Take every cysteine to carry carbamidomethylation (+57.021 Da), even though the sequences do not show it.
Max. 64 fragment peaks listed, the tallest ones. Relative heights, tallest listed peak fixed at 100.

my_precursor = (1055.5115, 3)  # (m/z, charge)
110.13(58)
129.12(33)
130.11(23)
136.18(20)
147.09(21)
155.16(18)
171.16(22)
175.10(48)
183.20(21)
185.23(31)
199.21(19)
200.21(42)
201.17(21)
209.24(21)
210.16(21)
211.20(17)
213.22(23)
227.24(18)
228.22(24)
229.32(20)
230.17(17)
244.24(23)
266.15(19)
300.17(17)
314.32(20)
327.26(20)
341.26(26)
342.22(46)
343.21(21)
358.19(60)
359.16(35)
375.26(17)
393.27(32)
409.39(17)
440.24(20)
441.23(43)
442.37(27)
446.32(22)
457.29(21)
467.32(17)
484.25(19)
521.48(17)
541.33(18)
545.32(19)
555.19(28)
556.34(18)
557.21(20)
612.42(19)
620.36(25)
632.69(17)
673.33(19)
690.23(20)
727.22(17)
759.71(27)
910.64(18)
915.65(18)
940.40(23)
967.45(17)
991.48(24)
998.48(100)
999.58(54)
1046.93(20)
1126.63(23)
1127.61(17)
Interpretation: QVMVYTHDSIGLGEDGPTHQ[Deamidated]PVEQVASLR [uncertain] or QVMVYTHDSIGLGEDGPTHQPVEQVASLR at M+1 [outside chance] or QVMVYTHDSIGLGEDGPTHQPVEQ[Deamidated]VASLR [outside chance]
Observed mass: 3163.513 Da
Interpreted peaks (first sequence):
110.13 immonium H
136.18 immonium Y
175.10 y1
200.21 a2
210.16 b2-H2O
228.22 b2
342.22 b3-NH3
358.19 y3-NH3
375.26 y3
440.24 b4-H2O
441.23 b4-NH3
446.32 y4
545.32 y5
673.33 y6
967.45 y18 2+
998.48 y9
999.58 y9 13C

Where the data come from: The sample analysed here came from Salmonella phage SPN3US. Experimental condition: material: cells; medium: M9CA medium with glucose. Digestion enzyme: trypsin. Instrument = Orbitrap Fusion Lumos. Fragment m/z values are accurate only to about 0.5.